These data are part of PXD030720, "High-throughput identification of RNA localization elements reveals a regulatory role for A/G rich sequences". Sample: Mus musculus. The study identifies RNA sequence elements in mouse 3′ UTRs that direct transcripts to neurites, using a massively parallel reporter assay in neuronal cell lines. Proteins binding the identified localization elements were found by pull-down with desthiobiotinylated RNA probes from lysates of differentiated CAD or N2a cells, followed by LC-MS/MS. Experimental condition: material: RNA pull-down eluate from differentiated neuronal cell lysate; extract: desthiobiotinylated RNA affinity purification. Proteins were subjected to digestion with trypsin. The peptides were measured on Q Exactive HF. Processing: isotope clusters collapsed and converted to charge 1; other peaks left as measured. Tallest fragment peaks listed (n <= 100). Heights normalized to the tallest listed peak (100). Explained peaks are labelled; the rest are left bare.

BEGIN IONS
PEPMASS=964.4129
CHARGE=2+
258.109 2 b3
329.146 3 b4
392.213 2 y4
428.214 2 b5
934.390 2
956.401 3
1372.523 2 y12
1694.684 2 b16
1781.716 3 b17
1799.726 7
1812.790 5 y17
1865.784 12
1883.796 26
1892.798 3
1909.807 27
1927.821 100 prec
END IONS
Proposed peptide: DAAAVKPTENNEEESASK with a calcium ion in place of two protons (+37.947 Da); the site is not settled, uncertain, 40% / none of these, uncertain, 60%
Precursor neutral mass: 1926.811 Da